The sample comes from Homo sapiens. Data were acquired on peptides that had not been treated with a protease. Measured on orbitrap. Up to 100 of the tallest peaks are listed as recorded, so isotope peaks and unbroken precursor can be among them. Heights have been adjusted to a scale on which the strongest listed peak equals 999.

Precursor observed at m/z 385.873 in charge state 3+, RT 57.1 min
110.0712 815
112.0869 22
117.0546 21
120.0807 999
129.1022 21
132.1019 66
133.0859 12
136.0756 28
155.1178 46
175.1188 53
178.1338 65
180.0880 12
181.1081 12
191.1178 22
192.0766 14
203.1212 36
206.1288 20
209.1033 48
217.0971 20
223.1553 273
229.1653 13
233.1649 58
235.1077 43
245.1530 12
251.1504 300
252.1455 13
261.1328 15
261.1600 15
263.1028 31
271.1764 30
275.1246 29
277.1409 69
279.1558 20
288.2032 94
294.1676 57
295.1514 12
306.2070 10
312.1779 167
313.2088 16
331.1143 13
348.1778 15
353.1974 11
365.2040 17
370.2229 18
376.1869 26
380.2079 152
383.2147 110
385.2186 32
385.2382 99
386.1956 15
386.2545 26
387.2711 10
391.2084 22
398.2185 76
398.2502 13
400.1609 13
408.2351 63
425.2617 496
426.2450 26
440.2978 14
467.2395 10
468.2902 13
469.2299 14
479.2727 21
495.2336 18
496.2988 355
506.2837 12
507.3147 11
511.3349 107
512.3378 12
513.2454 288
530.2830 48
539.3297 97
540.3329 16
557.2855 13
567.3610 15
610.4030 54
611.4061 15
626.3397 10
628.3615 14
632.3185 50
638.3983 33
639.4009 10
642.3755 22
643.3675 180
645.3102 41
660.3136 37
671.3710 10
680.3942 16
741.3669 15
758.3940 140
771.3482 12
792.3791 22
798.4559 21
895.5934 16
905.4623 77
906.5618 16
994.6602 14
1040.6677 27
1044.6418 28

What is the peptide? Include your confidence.
HLFDFAHRL 99%

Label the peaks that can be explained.
132.10 (y1); 288.20 (y2); 425.26 (y3); 496.30 (y4); 643.37 (y5); 758.39 (y6); 905.46 (y7); 251.15 (b2); 398.22 (b3); 513.25 (b4); 660.31 (b5); 271.18 (y2-NH3); 408.24 (y3-NH3); 479.27 (y4-NH3); 626.34 (y5-NH3); 741.37 (y6-NH3); 380.21 (b3-H2O); 495.23 (b4-H2O); 223.16 (a2); 370.22 (a3); 632.32 (a5); 181.11 (internal AH-CO); 209.10 (internal AH); 233.16 (internal LF-CO); 235.11 (internal FD-CO); 261.16 (internal LF); 263.10 (internal FD); 294.17 (internal HR); 365.20 (internal AHR); 376.19 (internal LFD); 110.07 (immonium H); 112.09 (immonium R-NH3); 120.08 (immonium F)

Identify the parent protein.
Galectin-4 (LGALS4, P56470), residues 293 to 301.

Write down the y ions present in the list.
y1, y2, y3, y4, y5, y6 and y7.

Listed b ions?
b2, b3, b4 and b5.